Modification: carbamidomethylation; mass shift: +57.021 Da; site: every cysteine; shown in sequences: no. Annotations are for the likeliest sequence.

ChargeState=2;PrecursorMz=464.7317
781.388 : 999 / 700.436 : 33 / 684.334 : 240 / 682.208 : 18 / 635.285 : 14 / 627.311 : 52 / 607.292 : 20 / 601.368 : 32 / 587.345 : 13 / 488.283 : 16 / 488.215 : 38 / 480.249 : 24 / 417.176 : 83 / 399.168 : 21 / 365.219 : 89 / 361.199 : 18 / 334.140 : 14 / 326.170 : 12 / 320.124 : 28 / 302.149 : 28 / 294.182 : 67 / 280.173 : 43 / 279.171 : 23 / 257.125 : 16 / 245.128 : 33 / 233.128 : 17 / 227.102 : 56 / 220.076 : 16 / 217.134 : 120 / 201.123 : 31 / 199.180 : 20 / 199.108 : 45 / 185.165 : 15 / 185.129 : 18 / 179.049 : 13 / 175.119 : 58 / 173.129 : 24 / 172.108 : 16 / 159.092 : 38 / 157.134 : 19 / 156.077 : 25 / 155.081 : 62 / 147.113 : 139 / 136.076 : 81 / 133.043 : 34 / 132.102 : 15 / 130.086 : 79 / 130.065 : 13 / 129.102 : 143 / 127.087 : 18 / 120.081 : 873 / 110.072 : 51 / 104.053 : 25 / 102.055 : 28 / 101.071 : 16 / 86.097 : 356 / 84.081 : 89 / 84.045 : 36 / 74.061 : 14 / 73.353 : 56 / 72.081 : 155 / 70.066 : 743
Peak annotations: 147.11 is y1, 294.18 is y2, 365.22 is y3, 480.25 is y4, 627.31 is y5, 684.33 is y6, 781.39 is y7, 245.13 is b2, 302.15 is b3, 635.29 is b6, 129.10 is y1-H2O, 130.09 is y1-NH3, 217.13 is a2, 607.29 is a6, 127.09 is internal-PG-CO, 155.08 is internal-PG, 320.12 is internal-GFD, 334.14 is internal-FDA, 417.18 is internal-PGFD, 488.22 is internal-PGFDA, 70.07 is immonium P, 84.08 is immonium K-NH3, 120.08 is immonium F
ID: FPGFDAFK
Chance of being right: 99%
Other possibilities: nothing close
Formula: C47H61N9O11; Calculated monoisotopic mass: 927.4491 Da; Error: -0.2 ppm; Backbone bonds with an ion: 7 of 7; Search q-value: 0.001; Taxon: Nematostella vectensis; Neutral mass: 927.449 Da; Peptide ends: one end was not made by the enzyme

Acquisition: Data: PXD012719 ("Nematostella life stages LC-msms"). The sample was taken from Nematostella vectensis. Digested with trypsin. The instrument was Q Exactive. The software merged each recognised isotope cluster into one peak at charge 1.